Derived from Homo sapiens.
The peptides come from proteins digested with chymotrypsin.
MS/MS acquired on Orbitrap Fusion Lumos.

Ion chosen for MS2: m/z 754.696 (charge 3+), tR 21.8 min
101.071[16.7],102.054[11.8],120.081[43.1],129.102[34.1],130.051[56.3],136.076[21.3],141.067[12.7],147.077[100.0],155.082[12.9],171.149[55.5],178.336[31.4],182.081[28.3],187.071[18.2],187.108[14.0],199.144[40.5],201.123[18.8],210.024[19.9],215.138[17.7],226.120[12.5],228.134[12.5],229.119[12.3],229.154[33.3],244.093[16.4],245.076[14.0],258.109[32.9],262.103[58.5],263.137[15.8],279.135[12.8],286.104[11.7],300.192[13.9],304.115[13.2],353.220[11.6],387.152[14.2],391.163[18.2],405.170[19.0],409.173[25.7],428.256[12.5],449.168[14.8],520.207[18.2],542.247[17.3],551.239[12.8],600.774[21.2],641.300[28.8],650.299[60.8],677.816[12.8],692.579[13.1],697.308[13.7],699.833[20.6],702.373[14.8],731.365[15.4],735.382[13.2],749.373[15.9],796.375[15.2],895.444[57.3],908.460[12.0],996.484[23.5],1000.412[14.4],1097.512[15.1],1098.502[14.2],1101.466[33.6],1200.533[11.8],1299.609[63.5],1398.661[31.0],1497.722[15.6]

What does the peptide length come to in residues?
It has 22 residues.

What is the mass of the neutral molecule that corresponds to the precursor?
2261.066 Da, calculated as (m/z − 1.00728) × 3.

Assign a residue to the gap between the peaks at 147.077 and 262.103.
The gap equals 115.026 and corresponds to aspartate (D), which has a residue mass of 115.027.

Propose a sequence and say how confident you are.
VVTAAHC[+57.0215]GVTTSDVVVAGEFDQ, 99%

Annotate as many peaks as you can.
imm Q = 101.071, imm E = 102.054, imm F = 120.081, y1-NH3 = 130.051, y1 = 147.077, a2 = 171.149, internal GE = 187.071, b2 = 199.144, internal VT = 201.123, internal VAG = 228.134, y2-H2O = 244.093, y2-NH3 = 245.076, internal AGE = 258.109, y2 = 262.103, internal TSD-H2O = 286.104, b3 = 300.192, internal TSD = 304.115, b4-H2O = 353.220, y3-H2O = 391.163, y3 = 409.173, internal GEFD = 449.168, y4-H2O = 520.207, b13-H2O 2+ = 641.300, b13 2+ = 650.299, b14 2+ = 699.833, b15 2+ = 749.373, b8 = 796.375, b9 = 895.444, b10 = 996.484, b13 = 1299.609, b14 = 1398.661, b15 = 1497.722

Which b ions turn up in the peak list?
b2, b3, b8, b9, b10, b13, b14 and b15.

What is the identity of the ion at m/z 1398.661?
The ion b14 gives the peak at m/z 1398.661; it corresponds to the first 14 residues (VVTAAHCGVTTSDV), charge 1+.

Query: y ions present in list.
y1, y2 and y3.

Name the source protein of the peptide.
Chymotrypsinogen B (P00767, Bos taurus), residues 52 to 73; it is shared, with other genes numbering 1.